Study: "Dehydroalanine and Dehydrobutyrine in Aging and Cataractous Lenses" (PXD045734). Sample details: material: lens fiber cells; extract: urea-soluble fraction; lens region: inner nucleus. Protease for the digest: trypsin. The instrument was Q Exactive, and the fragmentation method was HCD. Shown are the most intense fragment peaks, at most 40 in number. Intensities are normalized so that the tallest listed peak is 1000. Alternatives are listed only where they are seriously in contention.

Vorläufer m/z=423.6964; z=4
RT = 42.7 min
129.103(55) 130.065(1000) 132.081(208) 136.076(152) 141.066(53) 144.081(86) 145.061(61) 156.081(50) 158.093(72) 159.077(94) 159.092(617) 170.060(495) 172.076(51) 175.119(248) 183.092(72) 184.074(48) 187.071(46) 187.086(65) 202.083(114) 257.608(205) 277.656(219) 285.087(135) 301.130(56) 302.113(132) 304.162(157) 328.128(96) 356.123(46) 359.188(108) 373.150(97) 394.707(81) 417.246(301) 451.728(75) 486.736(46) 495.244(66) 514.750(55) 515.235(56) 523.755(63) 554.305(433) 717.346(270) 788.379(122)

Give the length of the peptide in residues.
Residue count: 14.

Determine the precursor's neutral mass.
1690.756 Da, i.e. (m/z − 1.00728) × 4.

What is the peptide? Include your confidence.
WDAWSGSNAYHIER
Probability: 99%

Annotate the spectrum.
imm. Y = 136.08, internal SG = 145.06, y1-17 = 158.09, internal DA-28 = 159.08, imm. W = 159.09, y1 = 175.12, internal DA = 187.07, internal SN = 202.08, y4^2+ = 277.66, internal YH = 301.13, b2 = 302.11, y2 = 304.16, y5^2+ = 359.19, b3 = 373.15, y6^2+ = 394.71, y3 = 417.25, y7^2+ = 451.73, y8-17^2+ = 486.74, y8^2+ = 495.24, y9-18^2+ = 514.75, y9^2+ = 523.76, y4 = 554.31

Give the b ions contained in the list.
b2 and b3.

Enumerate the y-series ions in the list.
y1, y2, y3, y4, y5, y6, y7, y8 and y9.